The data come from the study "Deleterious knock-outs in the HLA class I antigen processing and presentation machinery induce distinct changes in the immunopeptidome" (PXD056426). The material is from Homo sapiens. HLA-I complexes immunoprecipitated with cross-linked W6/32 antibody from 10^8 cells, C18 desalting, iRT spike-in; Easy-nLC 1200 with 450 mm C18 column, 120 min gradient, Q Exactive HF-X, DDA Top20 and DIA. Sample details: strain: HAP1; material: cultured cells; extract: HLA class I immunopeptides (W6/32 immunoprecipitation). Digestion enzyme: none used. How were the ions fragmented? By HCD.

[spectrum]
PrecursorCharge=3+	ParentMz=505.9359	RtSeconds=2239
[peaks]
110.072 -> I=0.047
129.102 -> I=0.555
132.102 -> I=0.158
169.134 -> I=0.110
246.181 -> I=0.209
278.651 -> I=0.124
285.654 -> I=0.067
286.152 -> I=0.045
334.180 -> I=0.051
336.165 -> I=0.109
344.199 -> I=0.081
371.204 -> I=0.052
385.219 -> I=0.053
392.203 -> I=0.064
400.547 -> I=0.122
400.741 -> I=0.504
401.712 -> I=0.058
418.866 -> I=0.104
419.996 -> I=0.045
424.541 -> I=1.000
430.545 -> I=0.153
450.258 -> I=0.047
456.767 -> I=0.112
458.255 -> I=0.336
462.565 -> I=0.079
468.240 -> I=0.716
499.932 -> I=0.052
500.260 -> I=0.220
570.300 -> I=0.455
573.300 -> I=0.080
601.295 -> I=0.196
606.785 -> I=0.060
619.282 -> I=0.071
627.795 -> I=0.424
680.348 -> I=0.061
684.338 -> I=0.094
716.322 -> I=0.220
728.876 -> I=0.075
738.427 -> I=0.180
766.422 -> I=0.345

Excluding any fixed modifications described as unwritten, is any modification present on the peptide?
No modification to report.

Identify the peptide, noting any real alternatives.
REVSEDRRQDLL (confidence 0.99)

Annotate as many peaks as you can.
132.102 [y1], 286.152 [b2], 385.219 [b3], 400.741 [y6²⁺], 458.255 [y7²⁺], 499.932 [parent-H2O³⁺], 500.260 [parent-NH3³⁺], 573.300 [a5], 601.295 [b5], 627.795 [b10-NH3²⁺], 680.348 [y11²⁺], 684.338 [b11-NH3²⁺], 716.322 [b6]

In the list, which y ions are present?
y1, y6, y7 and y11.

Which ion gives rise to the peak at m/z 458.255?
m/z 458.255 corresponds to y7²⁺, i.e. the last 7 residues (DRRQDLL), charge 2+.

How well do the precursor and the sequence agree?
With a calculated m/z of 505.9340, the error comes to +3.8 ppm.

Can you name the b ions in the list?
b2, b3, b5 and b6.